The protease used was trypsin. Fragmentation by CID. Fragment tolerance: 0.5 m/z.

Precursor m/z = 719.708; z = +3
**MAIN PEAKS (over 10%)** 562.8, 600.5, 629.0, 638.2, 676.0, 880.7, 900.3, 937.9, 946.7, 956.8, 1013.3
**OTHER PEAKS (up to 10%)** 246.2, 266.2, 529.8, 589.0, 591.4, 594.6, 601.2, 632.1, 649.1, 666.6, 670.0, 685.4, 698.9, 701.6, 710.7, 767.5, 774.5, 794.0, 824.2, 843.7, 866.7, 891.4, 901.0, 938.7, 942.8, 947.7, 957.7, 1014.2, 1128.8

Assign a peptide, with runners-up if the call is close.
HKPTYTPHVDTGDHVIIIN [very strong]

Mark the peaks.
638.2 -> b17+++ | 946.7 -> y17++ | 600.5 -> b16+++ | 956.8 -> b17++ | 676.0 -> b18+++ | 900.3 -> b16++ | 1013.3 -> b18++ | 562.8 -> b15+++ | 937.9 -> y17-NH3++ or y17-H2O++ | 880.7 -> y8 | 843.7 -> b15++ | 266.2 -> b2 | 589.0 -> b10++ | 246.2 -> y2 | 794.0 -> b14++

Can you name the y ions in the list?
y2, y8 and y17.